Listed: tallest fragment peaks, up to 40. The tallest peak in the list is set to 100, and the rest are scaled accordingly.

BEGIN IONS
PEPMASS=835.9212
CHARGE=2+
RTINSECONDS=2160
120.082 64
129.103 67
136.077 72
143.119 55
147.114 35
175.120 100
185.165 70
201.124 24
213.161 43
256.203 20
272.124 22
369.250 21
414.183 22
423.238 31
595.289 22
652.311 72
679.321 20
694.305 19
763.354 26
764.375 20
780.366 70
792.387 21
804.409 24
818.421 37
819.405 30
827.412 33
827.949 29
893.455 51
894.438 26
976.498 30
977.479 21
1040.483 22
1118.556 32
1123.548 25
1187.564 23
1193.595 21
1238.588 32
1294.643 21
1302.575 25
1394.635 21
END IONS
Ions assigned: y1 +R (175.120), y3 +FT (423.238), y5 +GD (595.289), y6 +G (652.311), y7 +Q (780.366), y8 +I (893.455), y9 +M[Oxidation] (1040.483), y10 +F (1187.564), y11 +D (1302.575), b2 +VI (213.161), b3 +K[Formyl] (369.250), y7-NH3 (763.354), y11-CH4SO (1238.588), a2 (185.165), precursor-NH3^2+ (827.412), internal-K[Formyl]D (272.124), Imm-F (120.082)
Sequences that fit:
#1 VIK[Formyl]DFM[Oxidation]IQGGDFTR, 90%
Modifications: formylation on K3 and oxidation on M6
Elemental formula: C74H115N19O23S
Share of listed intensity explained: 51%
Protein match: Peptidyl-prolyl cis-trans isomerase B (PPIB, P23284)
Protein positions: 96-109
Protein's organism: Homo sapiens
Neutral mass: 1669.828 Da

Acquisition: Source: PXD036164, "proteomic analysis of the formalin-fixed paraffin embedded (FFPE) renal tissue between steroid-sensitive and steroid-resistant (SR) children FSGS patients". The specimen is from Homo sapiens. The sample: material: kidney biopsy, formalin-fixed paraffin-embedded; clinical group: focal segmental glomerulosclerosis (children). Digestion protease: trypsin. The peptide ions were fragmented by HCD; the mass spectrometer was Q Exactive HF.